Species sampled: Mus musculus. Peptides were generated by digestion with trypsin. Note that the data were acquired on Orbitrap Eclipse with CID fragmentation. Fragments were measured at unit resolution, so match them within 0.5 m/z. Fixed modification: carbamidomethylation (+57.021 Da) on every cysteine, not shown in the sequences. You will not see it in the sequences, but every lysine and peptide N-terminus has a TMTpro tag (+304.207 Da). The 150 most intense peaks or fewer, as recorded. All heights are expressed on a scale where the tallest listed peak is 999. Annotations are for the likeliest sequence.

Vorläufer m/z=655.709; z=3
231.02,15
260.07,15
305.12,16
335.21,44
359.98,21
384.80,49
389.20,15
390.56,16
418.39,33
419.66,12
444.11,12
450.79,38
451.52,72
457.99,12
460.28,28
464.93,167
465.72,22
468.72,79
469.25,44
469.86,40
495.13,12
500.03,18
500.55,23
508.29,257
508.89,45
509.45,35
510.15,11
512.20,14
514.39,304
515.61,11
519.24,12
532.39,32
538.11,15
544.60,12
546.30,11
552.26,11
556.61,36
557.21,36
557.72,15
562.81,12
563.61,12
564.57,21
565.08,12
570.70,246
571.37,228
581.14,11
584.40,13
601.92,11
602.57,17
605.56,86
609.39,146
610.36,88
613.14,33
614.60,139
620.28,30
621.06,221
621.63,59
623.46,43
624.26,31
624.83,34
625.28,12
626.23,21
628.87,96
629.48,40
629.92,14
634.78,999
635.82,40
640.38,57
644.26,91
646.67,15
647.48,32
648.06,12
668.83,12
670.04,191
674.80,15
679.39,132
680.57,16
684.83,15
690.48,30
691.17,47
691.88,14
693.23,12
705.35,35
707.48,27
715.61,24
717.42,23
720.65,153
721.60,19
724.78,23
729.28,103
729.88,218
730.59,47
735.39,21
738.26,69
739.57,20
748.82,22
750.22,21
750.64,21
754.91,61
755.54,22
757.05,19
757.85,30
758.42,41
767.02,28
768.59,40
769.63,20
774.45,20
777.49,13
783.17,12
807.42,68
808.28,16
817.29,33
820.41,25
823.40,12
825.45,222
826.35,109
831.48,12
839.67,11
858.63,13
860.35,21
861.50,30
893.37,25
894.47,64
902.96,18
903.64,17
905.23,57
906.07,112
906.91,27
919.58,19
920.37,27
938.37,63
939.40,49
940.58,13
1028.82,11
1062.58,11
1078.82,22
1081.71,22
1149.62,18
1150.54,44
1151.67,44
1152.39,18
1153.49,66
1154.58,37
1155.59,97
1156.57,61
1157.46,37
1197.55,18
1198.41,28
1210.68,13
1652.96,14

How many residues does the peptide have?
Length: 12 residues.

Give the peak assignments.
508.29 [y2], 609.39 [y3], 825.45 [y5], 717.42 [y10^2], 774.45 [y11^2], 418.39 [b1], 532.39 [b2], 335.21 [b3^2], 768.59 [b4], 384.80 [b4^2], 464.93 [b5^2], 514.39 [b6^2], 570.70 [b7^2], 614.60 [b8^2], 729.88 [b10^2], 757.85 [b11^2], 807.42 [y5-18], 605.56 [b8-18^2], 670.04 [b9-18^2], 720.65 [b10-18^2], 769.63 [b4 13C], 808.28 [y5-18 13C], 826.35 [y5 13C]

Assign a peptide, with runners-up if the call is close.
  LNHVCVISETGK: 99%

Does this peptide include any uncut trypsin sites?
Zero missed sites.